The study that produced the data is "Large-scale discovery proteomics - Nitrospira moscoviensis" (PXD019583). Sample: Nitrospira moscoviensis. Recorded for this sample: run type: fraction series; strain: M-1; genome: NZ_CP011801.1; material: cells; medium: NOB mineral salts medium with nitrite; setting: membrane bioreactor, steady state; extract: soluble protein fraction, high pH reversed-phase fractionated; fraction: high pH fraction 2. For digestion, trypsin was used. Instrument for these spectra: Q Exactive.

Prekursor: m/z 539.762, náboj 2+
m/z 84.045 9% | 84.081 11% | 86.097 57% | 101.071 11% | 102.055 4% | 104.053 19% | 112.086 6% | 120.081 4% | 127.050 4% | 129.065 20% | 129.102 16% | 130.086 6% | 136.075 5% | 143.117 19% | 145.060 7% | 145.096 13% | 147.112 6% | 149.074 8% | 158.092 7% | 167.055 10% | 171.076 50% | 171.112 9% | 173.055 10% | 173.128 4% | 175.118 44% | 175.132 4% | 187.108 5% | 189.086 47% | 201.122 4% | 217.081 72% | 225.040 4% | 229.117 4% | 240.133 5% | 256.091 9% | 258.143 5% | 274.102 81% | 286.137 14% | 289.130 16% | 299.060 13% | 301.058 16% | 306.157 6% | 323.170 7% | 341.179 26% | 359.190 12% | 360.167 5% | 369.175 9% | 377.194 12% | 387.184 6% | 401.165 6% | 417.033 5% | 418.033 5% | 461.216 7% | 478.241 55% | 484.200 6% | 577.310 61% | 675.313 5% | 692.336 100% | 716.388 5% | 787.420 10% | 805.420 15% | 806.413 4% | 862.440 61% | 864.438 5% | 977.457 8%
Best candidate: TDGLDVTAMR
How sure: 99%
Modified residues: none
Monoisotopic mass: 1077.5125 Da
Share of listed intensity explained: 72%
Taxon: Nitrospira moscoviensis
Order not shown by the fragments: T1-D2
Peak assignments:
- 86.097: immonium L/I
- 104.053: immonium M
- 112.086: immonium R-NH3
- 143.117: int GL-CO
- 145.060: int DG-CO
- 158.092: y1-NH3
- 171.112: int GL
- 173.055: int DG
- 173.128: int VT-CO
- 175.118: y1
- 189.086: a2
- 201.122: int VT
- 217.081: b2
- 229.117: int LD
- 256.091: b3-H2O
- 274.102: b3
- 286.137: int DGL
- 289.130: y2-NH3
- 306.157: y2
- 359.190: a4
- 360.167: y3-NH3
- 369.175: b4-H2O
- 377.194: y3
- 387.184: b4
- 401.165: int DGLD
- 461.216: y4-NH3
- 478.241: y4
- 484.200: b5-H2O
- 577.310: y5
- 675.313: y6-NH3
- 692.336: y6
- 805.420: y7
- 862.440: y8